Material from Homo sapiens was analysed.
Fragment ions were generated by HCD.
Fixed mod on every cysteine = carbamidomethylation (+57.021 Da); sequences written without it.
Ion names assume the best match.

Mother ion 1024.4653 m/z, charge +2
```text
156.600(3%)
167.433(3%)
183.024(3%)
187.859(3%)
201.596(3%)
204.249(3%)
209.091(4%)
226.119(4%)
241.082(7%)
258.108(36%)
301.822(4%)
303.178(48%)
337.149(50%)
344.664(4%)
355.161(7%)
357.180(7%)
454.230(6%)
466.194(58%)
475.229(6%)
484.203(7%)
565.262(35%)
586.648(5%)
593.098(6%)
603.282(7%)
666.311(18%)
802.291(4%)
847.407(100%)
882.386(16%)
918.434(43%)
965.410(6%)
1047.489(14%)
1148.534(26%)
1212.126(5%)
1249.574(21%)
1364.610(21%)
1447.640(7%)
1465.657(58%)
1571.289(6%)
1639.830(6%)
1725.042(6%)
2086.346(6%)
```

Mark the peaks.
303.178 [y2]; 475.229 [y4]; 603.282 [y5]; 847.407 [y7]; 918.434 [y8]; 1047.489 [y9]; 1148.534 [y10]; 1249.574 [y11]; 1364.610 [y12]; 1465.657 [y13]; 355.161 [b3]; 484.203 [b4]; 1447.640 [y13-H2O]; 209.091 [b2-H2O]; 337.149 [b3-H2O]; 466.194 [b4-H2O]; 565.262 [b5-H2O]; 666.311 [b6-H2O]; 882.386 [b8-H2O]; 226.119 [int PQ]; 258.108 [int QE]; 357.180 [int QEV]; 454.230 [int PQEV]

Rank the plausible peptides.
EPQEVTDTTEAPFQGDQR
Reliability: 99%
Other candidates: n/a

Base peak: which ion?
For m/z 847.407, the assignment is y7: the last 7 residues (PFQGDQR), charge 1+.

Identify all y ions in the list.
y2, y4, y5, y7, y8, y9, y10, y11, y12 and y13.